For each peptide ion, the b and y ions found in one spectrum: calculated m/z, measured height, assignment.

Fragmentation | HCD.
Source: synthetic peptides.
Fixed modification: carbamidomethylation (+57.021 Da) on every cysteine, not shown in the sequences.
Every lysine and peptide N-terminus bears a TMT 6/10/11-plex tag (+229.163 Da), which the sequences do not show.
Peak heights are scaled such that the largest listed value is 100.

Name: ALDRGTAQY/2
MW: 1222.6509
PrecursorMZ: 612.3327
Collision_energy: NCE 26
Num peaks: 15
182.0812 10 y1
301.2073 12 b1
310.1397 12 y2
343.2133 15 b4^2+
414.2914 8 b2
422.2479 9 b6^2+
457.7665 17 b7^2+
521.7958 100 b8^2+
529.3184 64 b3
685.4194 5 b4
695.3471 59 y6
810.3741 8 y7
914.5257 8 b7
923.4581 17 y8
1042.5842 8 b8

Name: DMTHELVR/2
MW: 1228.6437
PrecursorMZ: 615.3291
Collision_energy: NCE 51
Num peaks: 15
175.1190 92 y1
274.1874 10 y2
345.1971 71 b1
357.6758 15 b4^2+
387.2714 17 y3
422.1971 5 b5^2+
443.2342 2 y7^2+
476.2376 59 b2
516.3140 6 y4
577.2853 100 b3
653.3729 4 y5
714.3442 14 b4
754.4206 2 y6
843.3868 4 b5
885.4611 5 y7

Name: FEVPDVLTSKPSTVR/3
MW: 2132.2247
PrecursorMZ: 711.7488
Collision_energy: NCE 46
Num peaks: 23
175.1190 34 y1
274.1874 5 y2
375.2350 3 y3
377.2386 31 b1
462.2671 2 y4
502.3085 3 y7^2+
506.2812 100 b2
552.8323 2 y8^2+
559.3198 22 y5
605.3496 42 b3
609.3744 2 y9^2+
658.9086 4 y10^2+
764.9484 5 y12^2+
817.4293 43 b5
916.4977 7 b6
930.5296 1 b13^2+
1003.6097 5 y7
1029.5818 2 b7
1104.6575 7 y8
1217.7415 4 y9
1316.8099 3 y10
1431.8369 1 y11
1528.8896 5 y12

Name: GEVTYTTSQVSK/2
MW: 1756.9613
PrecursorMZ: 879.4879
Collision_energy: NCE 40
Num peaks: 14
287.1917 31 b1
376.2757 23 y1
416.2343 100 b2
463.3078 47 y2
515.3027 39 b3
562.3762 22 y3
616.3503 63 b4
777.4668 22 y5
779.4137 37 b5
880.4614 19 b6
979.5621 11 y7
981.5090 12 b7
1142.6255 10 y8
1243.6731 13 y9

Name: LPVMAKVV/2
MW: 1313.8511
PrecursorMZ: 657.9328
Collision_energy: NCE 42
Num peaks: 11
343.2543 100 b1
440.3070 8 b2
539.3754 15 b3
549.8591 10 b6^2+
574.4125 20 y3
645.4497 21 y4
670.4160 13 b4
741.4531 9 b5
776.4902 26 y5
875.5586 7 y6
972.6113 54 y7

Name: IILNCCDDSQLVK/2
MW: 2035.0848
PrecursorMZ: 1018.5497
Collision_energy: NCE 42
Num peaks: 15
343.2543 100 b1
376.2757 50 y1
456.3383 52 b2
475.3441 21 y2
569.4224 20 b3
588.4282 11 y3
683.4653 11 b4
716.4868 2 y4
803.5188 8 y5
843.4960 2 b5
918.5458 3 y6
1033.5728 1 y7
1118.5536 1 b7
1233.5806 4 b8
1448.6711 1 b10

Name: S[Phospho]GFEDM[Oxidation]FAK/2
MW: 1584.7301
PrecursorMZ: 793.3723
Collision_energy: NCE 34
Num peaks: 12
376.2757 100 y1
397.1686 48 b1
447.3128 56 y2
454.1900 6 b2
594.3813 44 y3
601.2584 16 b3
730.3010 16 b4
741.4167 18 y4
845.3280 30 b5
856.4436 6 y5
985.4862 4 y6
1189.5760 6 y8

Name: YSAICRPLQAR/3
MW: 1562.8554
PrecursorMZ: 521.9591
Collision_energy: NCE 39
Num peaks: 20
175.1190 43 y1
246.1561 3 y2
292.6794 10 y5^2+
370.7299 3 y6^2+
374.2146 10 y3
393.2336 10 b1
450.7452 3 y7^2+
480.2656 23 b2
487.2987 10 y4
490.7629 27 b6^2+
507.2873 3 y8^2+
542.8058 3 y9^2+
551.3027 80 b3
584.3515 100 y5
586.3218 20 y10^2+
595.8313 13 b8^2+
659.8606 33 b9^2+
664.3867 37 b4
695.3792 17 b10^2+
824.4174 10 b5

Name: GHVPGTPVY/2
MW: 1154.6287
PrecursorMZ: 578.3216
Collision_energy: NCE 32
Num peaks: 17
182.0812 2 y1
281.1496 5 y2
287.1917 2 b1
310.6895 1 b4^2+
339.2003 5 b5^2+
378.2024 29 y3
389.7241 18 b6^2+
424.2506 31 b2
438.2505 10 b7^2+
479.2500 2 y4
487.7847 8 b8^2+
523.3190 100 b3
620.3718 1 b4
633.3243 8 y6
677.3932 9 b5
778.4409 41 b6
974.5621 1 b8